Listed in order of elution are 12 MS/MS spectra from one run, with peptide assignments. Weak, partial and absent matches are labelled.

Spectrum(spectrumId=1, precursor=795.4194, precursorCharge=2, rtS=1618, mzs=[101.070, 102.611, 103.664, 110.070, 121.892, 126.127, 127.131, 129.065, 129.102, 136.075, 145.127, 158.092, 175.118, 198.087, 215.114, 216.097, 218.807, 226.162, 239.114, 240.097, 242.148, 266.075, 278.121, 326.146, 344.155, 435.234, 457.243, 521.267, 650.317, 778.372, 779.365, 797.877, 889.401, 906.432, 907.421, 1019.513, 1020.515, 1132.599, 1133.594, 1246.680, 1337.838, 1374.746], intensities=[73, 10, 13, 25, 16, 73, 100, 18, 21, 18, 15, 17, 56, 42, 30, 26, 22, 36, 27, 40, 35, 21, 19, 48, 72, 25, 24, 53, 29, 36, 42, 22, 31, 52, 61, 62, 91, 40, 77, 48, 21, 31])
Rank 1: NTQLLIQQESGTTR selected as M+1
Chance of being right: 99%
Intensity explained: 51%
Organism: Actinosynnema pretiosum
Peak identities:
mz,ion
101.070,imm. Q
158.092,y1-NH3
175.118,y1
198.087,b2-H2O
216.097,b2
326.146,b3-H2O
344.155,b3
457.243,b4
521.267,y5
650.317,y6
778.372,y7
889.401,y8-NH3
906.432,y8
1019.513,y9
1020.515,y9 M+1
1132.599,y10
1133.594,y10 M+1

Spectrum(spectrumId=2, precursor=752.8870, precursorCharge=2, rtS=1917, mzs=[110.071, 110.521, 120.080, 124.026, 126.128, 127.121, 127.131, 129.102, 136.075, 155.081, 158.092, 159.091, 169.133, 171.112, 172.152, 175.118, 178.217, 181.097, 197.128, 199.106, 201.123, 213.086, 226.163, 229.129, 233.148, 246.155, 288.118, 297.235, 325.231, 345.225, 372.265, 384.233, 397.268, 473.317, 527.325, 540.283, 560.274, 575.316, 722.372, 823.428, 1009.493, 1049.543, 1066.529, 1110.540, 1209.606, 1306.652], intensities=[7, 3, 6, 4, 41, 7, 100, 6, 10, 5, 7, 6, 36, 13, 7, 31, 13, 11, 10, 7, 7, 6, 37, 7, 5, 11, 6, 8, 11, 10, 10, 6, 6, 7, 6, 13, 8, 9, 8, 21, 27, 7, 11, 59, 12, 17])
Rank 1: PTPVTGETFTEVAR
Chance of being right: 99%
Intensity explained: 39%
Organism: Actinosynnema pretiosum
Peptide ends: one end was not made by the enzyme
Peak identities:
mz,ion
120.080,imm. F
158.092,y1-NH3
171.112,a2
175.118,y1
181.097,b2-H2O
199.106,b2
229.129,y2-NH3
246.155,y2
288.118,internal TGE
345.225,y3
575.316,y5
722.372,y6
823.428,y7
1009.493,y9
1110.540,y10
1209.606,y11
1306.652,y12

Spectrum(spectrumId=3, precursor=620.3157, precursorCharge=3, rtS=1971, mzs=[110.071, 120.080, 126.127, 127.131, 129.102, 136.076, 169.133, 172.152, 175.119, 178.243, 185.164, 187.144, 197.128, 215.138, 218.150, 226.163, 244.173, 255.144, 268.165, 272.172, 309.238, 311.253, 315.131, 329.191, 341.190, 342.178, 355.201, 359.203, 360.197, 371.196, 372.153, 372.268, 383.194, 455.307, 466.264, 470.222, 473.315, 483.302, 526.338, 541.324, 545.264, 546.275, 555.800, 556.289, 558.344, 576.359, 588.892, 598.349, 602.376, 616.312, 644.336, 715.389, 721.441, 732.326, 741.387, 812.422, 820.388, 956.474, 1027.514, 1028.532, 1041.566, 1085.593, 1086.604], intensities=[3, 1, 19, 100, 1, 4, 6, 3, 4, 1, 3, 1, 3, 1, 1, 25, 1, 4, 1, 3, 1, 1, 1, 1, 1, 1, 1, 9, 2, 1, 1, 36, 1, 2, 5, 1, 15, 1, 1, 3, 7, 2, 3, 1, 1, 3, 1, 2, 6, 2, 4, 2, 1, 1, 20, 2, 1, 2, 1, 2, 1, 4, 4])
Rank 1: LTYAGNEANLAPVADSPR
Chance of being right: 99%
Intensity explained: 23%
Organism: Actinosynnema pretiosum
Peak identities:
mz,ion
136.076,imm. Y
175.119,y1
187.144,a2
197.128,b2-H2O
215.138,b2
255.144,y2-NH3
268.165,internal APV
272.172,y2
315.131,internal NEA
341.190,y3-H2O
342.178,y3-NH3
359.203,y3
360.197,b3-H2O
371.196,y7++
372.153,internal AGNE
383.194,internal PVAD
470.222,internal PVADS
545.264,y5
555.800,y11++
644.336,y6
732.326,b7-NH3
741.387,y7
812.422,y8
820.388,b8

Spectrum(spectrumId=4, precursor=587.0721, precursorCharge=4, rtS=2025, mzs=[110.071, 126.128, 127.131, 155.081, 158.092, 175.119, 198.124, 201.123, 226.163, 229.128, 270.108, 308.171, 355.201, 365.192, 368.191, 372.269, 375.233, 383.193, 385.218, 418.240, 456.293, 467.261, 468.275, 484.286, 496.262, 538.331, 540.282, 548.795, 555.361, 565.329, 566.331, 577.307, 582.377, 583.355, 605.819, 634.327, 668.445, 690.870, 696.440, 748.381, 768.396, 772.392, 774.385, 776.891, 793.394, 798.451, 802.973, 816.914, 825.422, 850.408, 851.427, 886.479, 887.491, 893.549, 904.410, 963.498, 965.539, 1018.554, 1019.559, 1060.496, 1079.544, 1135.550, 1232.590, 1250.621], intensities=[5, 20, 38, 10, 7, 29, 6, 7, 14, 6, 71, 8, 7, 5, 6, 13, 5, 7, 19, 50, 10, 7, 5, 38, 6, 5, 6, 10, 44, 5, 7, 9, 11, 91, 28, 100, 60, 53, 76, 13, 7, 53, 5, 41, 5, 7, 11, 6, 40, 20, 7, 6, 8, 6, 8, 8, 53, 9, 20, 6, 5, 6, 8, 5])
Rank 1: RVEVVLPGDLGGGPARPAADATAR
Chance of being right: 99%
Intensity explained: 76%
Organism: Actinosynnema pretiosum
Peak identities:
mz,ion
155.081,internal PG
158.092,y1-NH3
175.119,y1
229.128,y2-NH3
270.108,internal PGD
368.191,b3-NH3
383.193,internal LPGD
385.218,b3
418.240,y4
456.293,a4
467.261,b4-NH3
484.286,b4
540.282,y11-NH3++
548.795,y11++
555.361,a5
566.331,b5-NH3
577.307,y12++
583.355,b5
605.819,y13++
634.327,y14++
668.445,a6
690.870,y15++
696.440,b6
748.381,y16++
772.392,y8
776.891,y17++
816.914,y18-NH3++
825.422,y18++
965.539,b9
1250.621,y14-NH3

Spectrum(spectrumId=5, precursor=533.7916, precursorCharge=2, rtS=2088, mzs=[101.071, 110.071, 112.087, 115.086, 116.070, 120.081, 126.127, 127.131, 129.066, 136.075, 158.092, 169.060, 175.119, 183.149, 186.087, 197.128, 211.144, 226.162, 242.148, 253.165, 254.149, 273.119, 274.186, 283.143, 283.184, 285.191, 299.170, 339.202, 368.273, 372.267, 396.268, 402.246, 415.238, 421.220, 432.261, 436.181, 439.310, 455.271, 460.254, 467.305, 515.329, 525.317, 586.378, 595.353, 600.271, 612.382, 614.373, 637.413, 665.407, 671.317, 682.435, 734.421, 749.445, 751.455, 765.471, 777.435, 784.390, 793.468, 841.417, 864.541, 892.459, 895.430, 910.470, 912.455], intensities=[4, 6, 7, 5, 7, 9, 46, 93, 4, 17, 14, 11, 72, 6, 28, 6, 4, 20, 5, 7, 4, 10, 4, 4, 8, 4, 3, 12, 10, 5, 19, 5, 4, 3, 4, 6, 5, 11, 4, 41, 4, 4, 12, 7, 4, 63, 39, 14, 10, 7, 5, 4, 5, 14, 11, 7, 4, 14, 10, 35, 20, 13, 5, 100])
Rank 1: PKGLAFYDR
Chance of being right: 90%
Intensity explained: 31%
Organism: Actinosynnema pretiosum
Peptide ends: one end was not made by the enzyme
Peak identities:
mz,ion
112.087,imm. R-NH3
120.081,imm. F
136.075,imm. Y
158.092,y1-NH3
175.119,y1
242.148,internal GLA
273.119,y2-NH3
299.170,b6-NH3++
396.268,b4
421.220,y7++
436.181,y3-NH3
467.305,b5
600.271,y4
614.373,b6
671.317,y5
777.435,b7
784.390,y6
841.417,y7
892.459,b8

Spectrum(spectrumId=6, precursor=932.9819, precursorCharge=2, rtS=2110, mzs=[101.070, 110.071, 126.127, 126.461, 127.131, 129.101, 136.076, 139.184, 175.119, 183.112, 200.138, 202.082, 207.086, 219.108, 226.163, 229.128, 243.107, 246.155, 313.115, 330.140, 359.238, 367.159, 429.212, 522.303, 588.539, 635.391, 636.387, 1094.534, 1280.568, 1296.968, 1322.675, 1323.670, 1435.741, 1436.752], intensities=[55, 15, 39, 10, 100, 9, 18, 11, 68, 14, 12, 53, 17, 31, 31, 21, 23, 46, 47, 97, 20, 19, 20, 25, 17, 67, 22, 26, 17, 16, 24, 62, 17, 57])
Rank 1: SNQVIGSTQAQDLYIAR selected as M+1
Chance of being right: 98%
Intensity explained: 64%
Organism: Actinosynnema pretiosum
Peak identities:
mz,ion
101.070,imm. Q
136.076,imm. Y
175.119,y1
202.082,b2
229.128,y2-NH3
243.107,internal NQ
246.155,y2
313.115,b3-NH3
330.140,b3
359.238,y3
429.212,b4
522.303,y4
635.391,y5
1322.675,y12
1323.670,y12 M+1
1435.741,y13
1436.752,y13 M+1

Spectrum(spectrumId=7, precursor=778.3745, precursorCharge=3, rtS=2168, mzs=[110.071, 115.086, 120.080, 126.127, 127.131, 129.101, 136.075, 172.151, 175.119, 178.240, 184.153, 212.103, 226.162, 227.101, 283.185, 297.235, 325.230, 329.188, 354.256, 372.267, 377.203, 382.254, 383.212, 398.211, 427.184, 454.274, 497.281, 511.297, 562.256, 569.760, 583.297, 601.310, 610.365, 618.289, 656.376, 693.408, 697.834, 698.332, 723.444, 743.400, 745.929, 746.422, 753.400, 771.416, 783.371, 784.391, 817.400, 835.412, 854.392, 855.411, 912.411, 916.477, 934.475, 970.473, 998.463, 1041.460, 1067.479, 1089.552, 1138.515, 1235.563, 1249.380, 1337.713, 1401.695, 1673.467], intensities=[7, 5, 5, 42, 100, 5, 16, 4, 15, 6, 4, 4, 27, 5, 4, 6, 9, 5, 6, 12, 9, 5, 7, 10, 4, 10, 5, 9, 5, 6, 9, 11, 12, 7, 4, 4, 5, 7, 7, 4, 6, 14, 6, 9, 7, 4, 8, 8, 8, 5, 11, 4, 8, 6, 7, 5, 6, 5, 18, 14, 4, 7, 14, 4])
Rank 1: NKVEMFSYVPPEEAEAEHAR
Chance of being right: 90%
Intensity explained: 21%
Organism: Actinosynnema pretiosum
Peptide ends: one end was not made by the enzyme
Peak identities:
mz,ion
110.071,imm. H
120.080,imm. F
136.075,imm. Y
175.119,y1
383.212,y3
427.184,internal PEEA
569.760,y10++
583.297,y5
618.289,y11++
783.371,y7
912.411,y8
1041.460,y9
1138.515,y10
1235.563,y11

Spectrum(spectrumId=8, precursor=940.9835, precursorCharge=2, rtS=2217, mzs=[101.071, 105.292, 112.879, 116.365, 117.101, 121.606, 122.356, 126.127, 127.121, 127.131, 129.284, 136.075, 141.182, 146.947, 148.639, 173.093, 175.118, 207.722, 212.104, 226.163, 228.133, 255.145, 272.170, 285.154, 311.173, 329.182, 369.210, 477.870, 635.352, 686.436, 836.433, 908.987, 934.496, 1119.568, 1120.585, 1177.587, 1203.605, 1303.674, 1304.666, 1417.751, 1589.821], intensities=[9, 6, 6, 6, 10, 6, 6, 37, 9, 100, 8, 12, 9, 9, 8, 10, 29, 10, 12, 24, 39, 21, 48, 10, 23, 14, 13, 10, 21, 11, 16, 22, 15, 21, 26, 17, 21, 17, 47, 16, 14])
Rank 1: VQTAITM(ox)GQVAESYIPR selected as M+1
Chance of being right: 90%
Intensity explained: 34%
Organism: Actinosynnema pretiosum
Peak identities:
mz,ion
101.071,imm. Q
136.075,imm. Y
175.118,y1
228.133,b2
255.145,y2-NH3
272.170,y2
285.154,internal GQV
311.173,b3-H2O
329.182,b3
635.352,y5
934.496,y8
1119.568,y10

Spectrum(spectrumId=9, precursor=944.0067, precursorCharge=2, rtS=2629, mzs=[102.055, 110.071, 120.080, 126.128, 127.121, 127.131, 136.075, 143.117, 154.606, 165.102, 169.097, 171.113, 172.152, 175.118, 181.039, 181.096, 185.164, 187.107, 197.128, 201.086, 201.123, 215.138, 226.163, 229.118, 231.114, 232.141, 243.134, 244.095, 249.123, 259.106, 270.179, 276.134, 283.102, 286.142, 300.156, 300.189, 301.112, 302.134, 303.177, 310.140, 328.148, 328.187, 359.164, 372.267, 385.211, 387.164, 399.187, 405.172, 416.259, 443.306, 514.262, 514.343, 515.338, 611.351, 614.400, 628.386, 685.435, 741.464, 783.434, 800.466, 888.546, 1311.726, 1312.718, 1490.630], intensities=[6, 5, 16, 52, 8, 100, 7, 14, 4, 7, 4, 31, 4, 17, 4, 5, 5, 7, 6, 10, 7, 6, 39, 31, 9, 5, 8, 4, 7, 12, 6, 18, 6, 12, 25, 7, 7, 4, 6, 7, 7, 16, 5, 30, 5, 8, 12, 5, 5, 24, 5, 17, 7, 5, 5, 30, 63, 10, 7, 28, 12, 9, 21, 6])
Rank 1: VAEFQPTEAIDAVVLAGR selected as M+1
Chance of being right: 99%
Intensity explained: 33%
Organism: Actinosynnema pretiosum
Peak identities:
mz,ion
102.055,imm. E
120.080,imm. F
143.117,a2
171.113,b2
175.118,y1
232.141,y2
270.179,internal AVV
286.142,internal DAV
300.156,b3
302.134,internal TEA
303.177,y3
310.140,internal PTE-H2O
328.148,internal PTE
385.211,internal DAVV
399.187,internal PTEA
416.259,y4
614.400,y6
685.435,y7
783.434,y8-NH3
800.466,y8
1311.726,y13

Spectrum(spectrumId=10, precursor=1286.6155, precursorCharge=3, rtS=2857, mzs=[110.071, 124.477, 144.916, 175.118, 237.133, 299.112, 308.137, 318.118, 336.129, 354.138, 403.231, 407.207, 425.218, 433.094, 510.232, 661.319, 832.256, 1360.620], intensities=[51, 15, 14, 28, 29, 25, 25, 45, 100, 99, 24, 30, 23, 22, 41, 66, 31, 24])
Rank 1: ESHVGVPALTSTDYVNTIPTEREPWFPGDEEVER selected as M+1
Chance of being right: 60%
Peak identities:
mz,ion
110.071,imm. H
175.118,y1
237.133,internal HV
336.129,b3-H2O
354.138,b3
403.231,y3
510.232,b5
661.319,y5
1360.620,y11

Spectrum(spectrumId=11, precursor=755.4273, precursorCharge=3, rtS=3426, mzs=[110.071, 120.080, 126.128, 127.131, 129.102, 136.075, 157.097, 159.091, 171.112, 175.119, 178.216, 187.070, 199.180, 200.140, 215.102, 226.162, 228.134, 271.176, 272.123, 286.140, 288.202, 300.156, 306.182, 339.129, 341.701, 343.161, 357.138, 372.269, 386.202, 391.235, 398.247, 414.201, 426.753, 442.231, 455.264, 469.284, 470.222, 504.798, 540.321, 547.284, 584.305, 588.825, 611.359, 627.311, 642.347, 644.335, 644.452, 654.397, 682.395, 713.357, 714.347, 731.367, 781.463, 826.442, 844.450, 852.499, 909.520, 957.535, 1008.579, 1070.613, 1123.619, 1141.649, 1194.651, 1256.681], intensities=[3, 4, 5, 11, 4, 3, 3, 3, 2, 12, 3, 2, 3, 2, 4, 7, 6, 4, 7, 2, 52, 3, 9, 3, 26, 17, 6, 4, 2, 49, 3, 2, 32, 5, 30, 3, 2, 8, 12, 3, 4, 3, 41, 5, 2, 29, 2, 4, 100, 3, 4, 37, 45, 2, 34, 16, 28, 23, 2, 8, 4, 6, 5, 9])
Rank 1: none found

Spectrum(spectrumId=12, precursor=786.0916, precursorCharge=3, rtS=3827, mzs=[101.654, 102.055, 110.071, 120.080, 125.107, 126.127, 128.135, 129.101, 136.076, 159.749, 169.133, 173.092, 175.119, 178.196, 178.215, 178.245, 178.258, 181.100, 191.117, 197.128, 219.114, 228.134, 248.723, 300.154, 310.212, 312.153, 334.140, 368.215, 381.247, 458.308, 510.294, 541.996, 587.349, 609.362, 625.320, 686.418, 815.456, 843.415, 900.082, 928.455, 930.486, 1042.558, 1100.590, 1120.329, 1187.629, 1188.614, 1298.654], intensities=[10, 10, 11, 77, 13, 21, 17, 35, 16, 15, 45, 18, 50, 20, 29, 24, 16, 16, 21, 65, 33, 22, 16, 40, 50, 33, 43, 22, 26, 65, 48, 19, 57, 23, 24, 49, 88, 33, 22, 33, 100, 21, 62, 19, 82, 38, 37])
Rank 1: FADPVLAEVVQSGLDEVEGILR
Chance of being right: 90%
Intensity explained: 71%
Organism: Actinosynnema pretiosum
Peak identities:
mz,ion
102.055,imm. E
120.080,imm. F
169.133,internal PV-CO
175.119,y1
191.117,a2
197.128,internal PV
219.114,b2
228.134,internal VQ
300.154,internal AEV
310.212,internal PVL
312.153,internal DPV
334.140,b3
381.247,internal PVLA
458.308,y4
510.294,internal PVLAE
587.349,y5
609.362,internal PVLAEV
686.418,y6
815.456,y7
843.415,b8
930.486,y8
1100.590,y10
1187.629,y11
1298.654,y12-NH3

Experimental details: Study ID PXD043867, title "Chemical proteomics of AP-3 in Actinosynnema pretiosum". Species of origin: Actinosynnema pretiosum. The study asks which proteins of the ansamitocin P-3 (AP-3) producer Actinosynnema pretiosum bind its own product. Cell lysates were photo-crosslinked with an AP-3-derived diazirine-alkyne probe (QG-YNE) or a control probe lacking AP-3 (dead-YNE), enriched on streptavidin, and compared by TMT 2-plex in three assays with different UV exposure times. Conditions of this sample: strain: ATCC 31280; material: mycelium cell lysate; genotype: wild type; extract: photoaffinity probe pull-down, streptavidin enrichment; tmt mix: dead-YNE control probe (126) and QG-YNE AP-3 probe (127). The enzyme used for digestion was trypsin. Data were collected with HCD fragmentation on Orbitrap Fusion Lumos.